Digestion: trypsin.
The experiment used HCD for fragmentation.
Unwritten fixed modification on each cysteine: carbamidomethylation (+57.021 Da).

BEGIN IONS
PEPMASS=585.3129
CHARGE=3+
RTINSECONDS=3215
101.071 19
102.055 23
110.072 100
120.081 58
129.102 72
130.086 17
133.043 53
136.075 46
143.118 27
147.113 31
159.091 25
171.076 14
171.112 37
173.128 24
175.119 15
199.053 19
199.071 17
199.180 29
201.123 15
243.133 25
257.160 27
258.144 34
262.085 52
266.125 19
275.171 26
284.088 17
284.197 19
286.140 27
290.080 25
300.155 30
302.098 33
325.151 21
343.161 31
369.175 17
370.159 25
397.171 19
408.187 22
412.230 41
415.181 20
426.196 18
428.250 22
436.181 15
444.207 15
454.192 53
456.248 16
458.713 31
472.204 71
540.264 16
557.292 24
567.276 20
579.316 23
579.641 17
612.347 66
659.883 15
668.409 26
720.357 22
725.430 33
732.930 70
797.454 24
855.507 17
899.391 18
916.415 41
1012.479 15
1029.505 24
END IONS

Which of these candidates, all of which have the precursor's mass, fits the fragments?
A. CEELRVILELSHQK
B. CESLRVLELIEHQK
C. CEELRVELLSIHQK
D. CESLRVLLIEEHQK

Answer: C
The number of matched b and y ions is 8 for A, 6 for B, 12 for C and 6 for D.

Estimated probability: 0.99
Fragment assignments:
* 110.072 = imm H
* 129.102 = y1-H2O
* 732.930 = y12 2+
* 612.347 = y5
* 133.043 = a1
* 262.085 = a2
* 412.230 = y3
* 916.415 = b7
* 258.144 = y2-NH3
* 725.430 = y6
* 458.713 = b7 2+
* 147.113 = y1
* 257.160 = y2-H2O
* 275.171 = y2
* 668.409 = y11 2+
* 243.133 = int(EL)
* 290.080 = b2
* 1029.505 = b8
* 173.128 = int(LS-CO)
* 797.454 = y13 2+
* 102.055 = imm E
* 101.071 = imm Q
* 266.125 = int(HQ)
* 899.391 = b7-NH3
* 579.641 = p-NH3 3+
* 130.086 = y1-NH3
* 1012.479 = b8-NH3
* 201.123 = int(LS)